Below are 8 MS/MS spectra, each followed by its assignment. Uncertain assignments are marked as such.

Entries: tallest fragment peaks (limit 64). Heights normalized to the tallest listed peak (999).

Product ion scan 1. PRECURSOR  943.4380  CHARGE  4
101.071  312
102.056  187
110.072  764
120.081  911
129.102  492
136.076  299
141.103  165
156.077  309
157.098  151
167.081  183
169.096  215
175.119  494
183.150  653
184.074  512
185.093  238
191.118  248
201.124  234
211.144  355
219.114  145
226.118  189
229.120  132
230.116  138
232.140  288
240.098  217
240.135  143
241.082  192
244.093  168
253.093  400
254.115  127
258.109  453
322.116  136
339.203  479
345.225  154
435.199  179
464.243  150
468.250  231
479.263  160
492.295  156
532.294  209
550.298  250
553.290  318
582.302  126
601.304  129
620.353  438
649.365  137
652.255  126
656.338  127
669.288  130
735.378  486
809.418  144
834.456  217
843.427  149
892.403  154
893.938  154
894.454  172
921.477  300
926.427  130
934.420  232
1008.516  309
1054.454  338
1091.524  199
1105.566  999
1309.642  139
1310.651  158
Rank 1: AFGYNKEDEPPALDS(+79.97)QQDLPIQEPSSVDQFLGR
Chance of being right: 85%
Other possibilities: none
Error: +2.1 ppm; Share of listed intensity explained: 42%; Bonds covered: 12 of 32; Residues the ladder does not order: A1-F2, G3-E9, P10-E23
Marked peaks: imm Q 101.071, imm E 102.056, imm F 120.081, imm Y 136.076, y1 175.119, a2 191.118, b2 219.114, y2 232.140, int. PIQ 339.203, y3 345.225, int. PIQE 468.250, y4 492.295, y10 2+ 553.290, y5 620.353, y6 735.378, y7 834.456, y8 921.477, y9 1008.516, b9 1054.454, y10 1105.566

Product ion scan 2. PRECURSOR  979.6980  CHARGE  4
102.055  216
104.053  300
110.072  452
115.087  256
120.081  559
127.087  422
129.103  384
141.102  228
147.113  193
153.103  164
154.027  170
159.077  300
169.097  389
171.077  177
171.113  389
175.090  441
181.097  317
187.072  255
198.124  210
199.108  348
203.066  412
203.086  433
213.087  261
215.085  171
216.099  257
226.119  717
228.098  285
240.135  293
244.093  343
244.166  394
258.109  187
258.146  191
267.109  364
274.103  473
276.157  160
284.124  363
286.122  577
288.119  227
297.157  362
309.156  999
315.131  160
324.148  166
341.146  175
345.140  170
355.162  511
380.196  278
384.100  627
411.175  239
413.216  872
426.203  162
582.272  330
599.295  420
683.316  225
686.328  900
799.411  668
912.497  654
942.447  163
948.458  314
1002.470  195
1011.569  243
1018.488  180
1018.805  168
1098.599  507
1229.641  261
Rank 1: AMT(+79.97)PQATGFSQVSQRPMAANESTGSAMSVLLSWHEK
Chance of being right: 80%
Other possibilities: none
Marked peaks: imm E 102.055, imm M 104.053, imm H 110.072, imm F 120.081, y1-H2O 129.103, y1 147.113, int. TG 159.077, a2 175.090, int. PQ-CO 198.124, b2 203.086, int. SQ 216.099, int. PQ 226.119, int. NE 244.093, y2-H2O 258.146, int. HE 267.109, y2 276.157, b3-H3PO4 286.122, int. PQA 297.157, int. ANE 315.131, int. WH 324.148, b3 384.100, y3 413.216, b6-H3PO4 582.272, y4 599.295, b7-H3PO4 683.316, y5 686.328, y6 799.411, y7 912.497, y8 1011.569, y9 1098.599, y10 1229.641

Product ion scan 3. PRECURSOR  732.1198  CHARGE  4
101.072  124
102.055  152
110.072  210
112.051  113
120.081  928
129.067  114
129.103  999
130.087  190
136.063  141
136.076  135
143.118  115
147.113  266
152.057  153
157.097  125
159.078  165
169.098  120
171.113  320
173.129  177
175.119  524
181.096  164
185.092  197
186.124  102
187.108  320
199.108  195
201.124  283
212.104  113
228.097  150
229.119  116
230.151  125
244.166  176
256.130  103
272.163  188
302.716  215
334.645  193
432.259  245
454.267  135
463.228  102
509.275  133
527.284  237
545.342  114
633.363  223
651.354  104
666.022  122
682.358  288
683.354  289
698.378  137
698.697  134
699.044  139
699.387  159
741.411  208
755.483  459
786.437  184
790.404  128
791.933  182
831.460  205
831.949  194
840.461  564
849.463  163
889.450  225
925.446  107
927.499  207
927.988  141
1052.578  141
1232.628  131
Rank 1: LGTTTAISSAASSPTSETRPSS(+79.97)PLLSGLR
Chance of being right: 65%
Other possibilities: LGTTTAISSAASSPTSETRPS(+79.97)SPLLSGLR 15%; LGTTTAISSAASSPTSET(+79.97)RPSSPLLSGLR 5%
The doubt is over which residue is modified.
Marked peaks, assuming the first: imm E 102.055, a2 143.118, b2 171.113, y1 175.119, a3 244.166, b3 272.163, y4 432.259, b6-H2O 527.284, y5 545.342, y12-H3PO4 2+ 633.363, y12 2+ 682.358, y14-H3PO4 2+ 741.411, y7 755.483, y14 2+ 790.404, y15-H3PO4 2+ 791.933, y16-H3PO4 2+ 840.461, y16 2+ 889.450, y18-H3PO4 2+ 927.499

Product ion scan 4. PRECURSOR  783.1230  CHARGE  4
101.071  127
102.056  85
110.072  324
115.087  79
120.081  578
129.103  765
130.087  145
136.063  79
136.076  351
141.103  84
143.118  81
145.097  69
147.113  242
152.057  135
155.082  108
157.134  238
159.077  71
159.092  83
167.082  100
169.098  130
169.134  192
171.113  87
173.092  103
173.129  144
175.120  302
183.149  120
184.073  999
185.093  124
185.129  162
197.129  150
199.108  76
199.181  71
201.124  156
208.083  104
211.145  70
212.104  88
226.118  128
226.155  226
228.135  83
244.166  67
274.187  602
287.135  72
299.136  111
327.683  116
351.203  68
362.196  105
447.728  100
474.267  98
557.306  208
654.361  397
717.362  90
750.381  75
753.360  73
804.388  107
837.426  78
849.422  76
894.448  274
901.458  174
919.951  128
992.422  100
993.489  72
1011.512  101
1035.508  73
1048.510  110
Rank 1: KWSDSLSPTIMNHLGGNVTVGGGS(+79.97)PPADVR
Chance of being right: 90%
Other possibilities: none
Error: -3.9 ppm; Share of listed intensity explained: 29%; Bonds covered: 8 of 29; Residues the ladder does not order: K1-L6, P8-N17, V18-V20, G21-S24, P26-D28
Marked peaks: imm H 110.072, imm W 159.092, y1 175.120, int. LGG 228.135, y2 274.187, y6 2+ 327.683, y7-H3PO4 2+ 362.196, y10-H3PO4 2+ 447.728, y5 557.306, y6 654.361, b6 717.362, b7 804.388, y9-H3PO4 837.426, y10-H3PO4 894.448, b17 2+ 919.951, y10 992.422

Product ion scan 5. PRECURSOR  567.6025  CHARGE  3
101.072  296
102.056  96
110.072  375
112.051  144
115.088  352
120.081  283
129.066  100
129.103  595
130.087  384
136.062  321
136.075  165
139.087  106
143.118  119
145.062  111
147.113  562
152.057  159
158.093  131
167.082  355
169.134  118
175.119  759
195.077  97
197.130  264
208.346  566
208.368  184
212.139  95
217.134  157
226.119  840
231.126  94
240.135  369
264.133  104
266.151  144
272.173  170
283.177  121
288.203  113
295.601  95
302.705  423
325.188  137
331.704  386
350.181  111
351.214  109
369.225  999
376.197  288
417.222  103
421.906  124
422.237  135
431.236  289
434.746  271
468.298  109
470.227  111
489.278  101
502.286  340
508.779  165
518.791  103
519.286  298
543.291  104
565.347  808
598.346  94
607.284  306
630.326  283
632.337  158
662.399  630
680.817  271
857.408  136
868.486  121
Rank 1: AGLS(+79.97)PTKHS(+79.97)PPVPPR
Chance of being right: 90%
Other possibilities: AGLSPT(+79.97)KHS(+79.97)PPVPPR 5%
The doubt is over which residue is modified.
Error: +0.5 ppm; Share of listed intensity explained: 33%; Bonds covered: 7 of 14; Residues the ladder does not order: A1-G2, L3-S9
Marked peaks, assuming the first: a2 101.072, imm H 110.072, b2 129.066, y1-NH3 158.093, y1 175.119, y2 272.173, y5 2+ 283.177, y6 2+ 331.704, y3-H2O 351.214, y3 369.225, y8-H3PO4 2+ 434.746, y4 468.298, y5 565.347, y6 662.399, y8-H3PO4 868.486

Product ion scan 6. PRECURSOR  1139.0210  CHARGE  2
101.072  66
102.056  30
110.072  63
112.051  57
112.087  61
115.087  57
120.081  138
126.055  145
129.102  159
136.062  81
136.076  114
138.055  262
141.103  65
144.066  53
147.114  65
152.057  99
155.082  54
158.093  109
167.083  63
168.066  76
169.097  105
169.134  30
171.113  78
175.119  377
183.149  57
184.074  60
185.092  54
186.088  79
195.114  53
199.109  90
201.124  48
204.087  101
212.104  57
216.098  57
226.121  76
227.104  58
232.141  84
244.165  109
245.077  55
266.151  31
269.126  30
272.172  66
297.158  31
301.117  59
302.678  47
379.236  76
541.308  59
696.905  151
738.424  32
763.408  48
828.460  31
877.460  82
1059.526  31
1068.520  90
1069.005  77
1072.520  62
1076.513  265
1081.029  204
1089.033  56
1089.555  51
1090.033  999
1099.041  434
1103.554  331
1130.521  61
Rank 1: AFGGSVSSGSRT(+79.97)PENMSVASLR
Chance of being right: 40%
Other possibilities: AFGGSVSSGS(+79.97)RTPENMSVASLR 5%; AFGGS(+79.97)VSSGSRTPENMSVASLR 5%
The doubt is over which residue is modified.
Marked peaks, assuming the first: imm E 102.056, imm R-NH3 112.087, imm F 120.081, y1-NH3 158.093, y1 175.119, y7 763.408, y8 877.460, b12-H3PO4 1076.513, prec-H3PO4 2+ 1090.033, y10 1103.554, prec-NH3 2+ 1130.521

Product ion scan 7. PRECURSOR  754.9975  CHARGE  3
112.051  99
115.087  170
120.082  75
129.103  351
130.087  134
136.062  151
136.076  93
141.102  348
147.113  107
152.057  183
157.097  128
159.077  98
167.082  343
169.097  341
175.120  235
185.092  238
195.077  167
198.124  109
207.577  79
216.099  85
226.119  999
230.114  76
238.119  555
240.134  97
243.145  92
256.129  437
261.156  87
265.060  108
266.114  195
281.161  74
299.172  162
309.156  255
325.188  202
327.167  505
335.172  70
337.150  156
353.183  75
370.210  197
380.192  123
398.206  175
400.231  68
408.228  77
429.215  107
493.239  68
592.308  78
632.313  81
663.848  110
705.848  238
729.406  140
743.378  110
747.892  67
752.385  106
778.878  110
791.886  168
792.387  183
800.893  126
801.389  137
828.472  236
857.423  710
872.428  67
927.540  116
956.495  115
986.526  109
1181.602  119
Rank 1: APSAAPS(+79.97)PAAS(+79.97)STSLRDQFNK
Chance of being right: 30%
Other possibilities: APSAAPS(+79.97)PAASS(+79.97)TSLRDQFNK 25%; APSAAPS(+79.97)PAASSTS(+79.97)LRDQFNK 15%; APSAAPS(+79.97)PAASST(+79.97)SLRDQFNK 10%
The doubt is over which residue is modified.
Marked peaks, assuming the first: imm F 120.082, y1-H2O 129.103, y1-NH3 130.087, a2 141.102, y1 147.113, b2 169.097, int. SAA 230.114, b3-H2O 238.119, int. AAP 240.134, y2-H2O 243.145, b3 256.129, y2 261.156, a4 299.172, b4-H2O 309.156, b4 327.167, a5 370.210, b5-H2O 380.192, b5 398.206, y3 408.228, y14-H3PO4 2+ 752.385

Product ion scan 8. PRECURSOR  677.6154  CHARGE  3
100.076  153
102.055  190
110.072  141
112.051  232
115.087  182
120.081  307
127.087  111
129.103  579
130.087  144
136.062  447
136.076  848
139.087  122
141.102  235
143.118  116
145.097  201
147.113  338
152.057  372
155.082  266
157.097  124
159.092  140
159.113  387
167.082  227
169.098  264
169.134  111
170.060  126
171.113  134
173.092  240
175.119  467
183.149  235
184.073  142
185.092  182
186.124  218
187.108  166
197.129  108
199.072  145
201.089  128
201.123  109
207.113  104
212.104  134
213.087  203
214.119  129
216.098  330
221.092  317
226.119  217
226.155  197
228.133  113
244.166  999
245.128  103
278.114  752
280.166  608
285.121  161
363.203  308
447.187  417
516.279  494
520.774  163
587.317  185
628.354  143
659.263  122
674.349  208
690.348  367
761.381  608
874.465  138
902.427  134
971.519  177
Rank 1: YGGLPSDNGST(+79.97)PDPFSDPK
Chance of being right: 50%
Other possibilities: YGGLPSDNGS(+79.97)TPDPFSDPK 25%; YGGLPS(+79.97)DNGSTPDPFSDPK 15%
The doubt is over which residue is modified.
Marked peaks, assuming the first: imm F 120.081, y1-H2O 129.103, y1-NH3 130.087, imm Y 136.076, y1 147.113, b2 221.092, y2-H2O 226.155, int. GGL 228.133, y2 244.166, b3 278.114, int. DPFS 447.187, y6 690.348, y8 902.427

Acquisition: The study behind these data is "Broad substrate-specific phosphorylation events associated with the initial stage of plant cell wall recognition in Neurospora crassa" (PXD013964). Source species: Neurospora crassa. The digestion used trypsin. Data acquired on Q Exactive.